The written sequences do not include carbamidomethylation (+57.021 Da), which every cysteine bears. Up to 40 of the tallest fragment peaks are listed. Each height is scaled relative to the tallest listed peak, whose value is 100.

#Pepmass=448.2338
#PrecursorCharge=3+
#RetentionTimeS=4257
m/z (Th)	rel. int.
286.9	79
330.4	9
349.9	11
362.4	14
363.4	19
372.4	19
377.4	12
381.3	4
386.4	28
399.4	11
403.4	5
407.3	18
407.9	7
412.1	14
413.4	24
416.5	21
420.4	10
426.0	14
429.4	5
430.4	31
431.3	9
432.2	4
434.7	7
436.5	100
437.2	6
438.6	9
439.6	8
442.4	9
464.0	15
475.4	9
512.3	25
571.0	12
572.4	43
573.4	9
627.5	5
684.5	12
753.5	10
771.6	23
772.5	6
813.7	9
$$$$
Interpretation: SPDVIN[Deamidated]GSPISQK
Estimated probability: 0.98
Formula: C57H95N15O22 | Calculated monoisotopic mass: 1341.6776 Da | Mass error: +1.5 ppm | Matched intensity: 51% | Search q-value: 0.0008 | From protein: Complement factor H (CFH, P08603) | Location: 212-224
Matched peaks: 286.9 is y_5^2, 330.4 is y_6^2, 362.4 is y_3, 377.4 is b_8-H2O^2, 381.3 is b_4-H2O, 386.4 is b_8^2, 399.4 is b_4, 416.5 is y_8^2, 426.0 is b_9-H2O^2, 442.4 is prec-H2O^3, 475.4 is y_4, 512.3 is b_5, 571.0 is y_11-H2O^2, 572.4 is y_5, 573.4 is y_5 isotope, 627.5 is b_6, 684.5 is b_7, 771.6 is b_8, 772.5 is b_8 isotope

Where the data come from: Sample from Homo sapiens. Conditions of this sample: material: carotid atherosclerotic plaque tissue; clinical group: carotid atherosclerosis; method: SDS-PAGE in-gel tryptic digest, label-free LC-MS/MS; fraction: gel band 3. Enzyme used for proteolysis: trypsin. Fragmented by CID. The fragment scans are low resolution (about ±0.5 m/z).